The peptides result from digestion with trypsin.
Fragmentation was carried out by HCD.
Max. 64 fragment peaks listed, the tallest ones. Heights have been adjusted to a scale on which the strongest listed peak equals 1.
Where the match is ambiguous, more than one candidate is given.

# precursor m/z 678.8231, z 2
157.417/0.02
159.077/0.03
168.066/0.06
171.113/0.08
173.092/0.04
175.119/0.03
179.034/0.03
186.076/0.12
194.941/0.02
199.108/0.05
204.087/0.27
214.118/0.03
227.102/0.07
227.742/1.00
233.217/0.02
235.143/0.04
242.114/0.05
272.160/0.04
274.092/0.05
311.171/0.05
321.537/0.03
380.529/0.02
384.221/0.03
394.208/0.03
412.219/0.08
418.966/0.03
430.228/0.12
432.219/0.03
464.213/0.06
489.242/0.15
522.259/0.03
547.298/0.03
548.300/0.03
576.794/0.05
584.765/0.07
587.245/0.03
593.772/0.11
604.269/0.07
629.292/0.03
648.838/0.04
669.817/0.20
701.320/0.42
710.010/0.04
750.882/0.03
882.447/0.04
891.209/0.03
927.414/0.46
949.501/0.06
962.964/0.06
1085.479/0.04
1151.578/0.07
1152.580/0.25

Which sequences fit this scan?
VATGTPEPN(deam)GGGGNK 99%

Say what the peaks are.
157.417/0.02 ?
159.077/0.03 int. TG
168.066/0.06 ?
171.113/0.08 b2
173.092/0.04 int. AT
175.119/0.03 ?
179.034/0.03 ?
186.076/0.12 ?
194.941/0.02 ?
199.108/0.05 int. TP
204.087/0.27 ?
214.118/0.03 ?
227.102/0.07 int. PE
227.742/1.00 ?
233.217/0.02 ?
235.143/0.04 ?
242.114/0.05 ?
272.160/0.04 b3
274.092/0.05 ?
311.171/0.05 b4-H2O
321.537/0.03 ?
380.529/0.02 ?
384.221/0.03 ?
394.208/0.03 ?
412.219/0.08 b5-H2O
418.966/0.03 ?
430.228/0.12 b5
432.219/0.03 y5
464.213/0.06 y10++
489.242/0.15 y6
522.259/0.03 ?
547.298/0.03 ?
548.300/0.03 ?
576.794/0.05 ?
584.765/0.07 y13-H2O++
587.245/0.03 y7-NH3
593.772/0.11 y13++
604.269/0.07 y7
629.292/0.03 y14++
648.838/0.04 ?
669.817/0.20 precursor-H2O++
701.320/0.42 y8
710.010/0.04 ?
750.882/0.03 ?
882.447/0.04 ?
891.209/0.03 ?
927.414/0.46 y10
949.501/0.06 ?
962.964/0.06 ?
1085.479/0.04 y12
1151.578/0.07 ?
1152.580/0.25 ?

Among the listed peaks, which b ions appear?
b2, b3 and b5.

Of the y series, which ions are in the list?
y5, y6, y7, y8, y10, y12, y13 and y14.

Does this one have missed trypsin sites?
It has none.